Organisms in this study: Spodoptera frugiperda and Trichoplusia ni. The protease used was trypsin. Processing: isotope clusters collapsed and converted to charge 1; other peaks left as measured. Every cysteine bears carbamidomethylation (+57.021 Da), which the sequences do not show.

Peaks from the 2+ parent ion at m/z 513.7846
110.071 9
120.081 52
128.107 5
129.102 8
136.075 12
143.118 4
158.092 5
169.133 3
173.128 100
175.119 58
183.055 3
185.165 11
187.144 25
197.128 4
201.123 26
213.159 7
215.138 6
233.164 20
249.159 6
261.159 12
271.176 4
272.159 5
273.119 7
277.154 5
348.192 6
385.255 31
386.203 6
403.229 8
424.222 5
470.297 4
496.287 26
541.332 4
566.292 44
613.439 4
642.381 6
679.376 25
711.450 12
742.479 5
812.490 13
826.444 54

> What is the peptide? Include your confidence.
SIFLYLDR
Conf.: 0.99
Other possibilities: none

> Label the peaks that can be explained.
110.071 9 unassigned
120.081 52 immonium F
128.107 5 unassigned
129.102 8 unassigned
136.075 12 immonium Y
143.118 4 unassigned
158.092 5 y1-17
169.133 3 unassigned
173.128 100 a2
175.119 58 y1
183.055 3 unassigned
185.165 11 unassigned
187.144 25 unassigned
197.128 4 unassigned
201.123 26 b2
213.159 7 unassigned
215.138 6 unassigned
233.164 20 IF-28 internal
249.159 6 LY-28 internal
261.159 12 IF internal
271.176 4 unassigned
272.159 5 unassigned
273.119 7 y2-17
277.154 5 LY internal
348.192 6 b3
385.255 31 unassigned
386.203 6 y3-17
403.229 8 y3
424.222 5 FLY internal
470.297 4 unassigned
496.287 26 unassigned
541.332 4 unassigned
566.292 44 y4
613.439 4 unassigned
642.381 6 unassigned
679.376 25 y5
711.450 12 unassigned
742.479 5 unassigned
812.490 13 unassigned
826.444 54 y6

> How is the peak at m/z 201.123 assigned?
The m/z 201.123 peak is b2, meaning the first 2 residues (SI), charge 1+.

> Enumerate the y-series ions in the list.
y1, y3, y4, y5 and y6.